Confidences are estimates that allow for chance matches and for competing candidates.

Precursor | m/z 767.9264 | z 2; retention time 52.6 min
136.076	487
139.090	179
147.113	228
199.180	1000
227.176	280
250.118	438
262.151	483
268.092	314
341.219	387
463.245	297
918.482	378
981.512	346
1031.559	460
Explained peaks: 136.076 Y immonium, 147.113 y_1+, 199.180 a_2+, 227.176 b_2+, 341.219 b_3+, 463.245 y_5+, 918.482 y_9+, 1031.559 y_10+
Hits: {"LLNYLLDNLSGTAK": 0.90}
Mods: none; Chemical formula: C69H115N17O22; Monoisotopic mass: 1533.8403 Da; Precursor mass error: -1.3 ppm; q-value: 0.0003; Protein match: CCR4-NOT transcription complex subunit 6 (CNOT6, Q9ULM6); Protein positions: 149-162; Measured neutral mass: 1533.838 Da; Residues whose order the peaks leave open: L6-L9, S10-A13

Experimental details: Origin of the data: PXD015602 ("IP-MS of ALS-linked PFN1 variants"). The sample under study is from Homo sapiens. Sample conditions: extract: immunoprecipitation of PFN1. The protease here was trypsin. How were the spectra acquired? On Q Exactive, using HCD.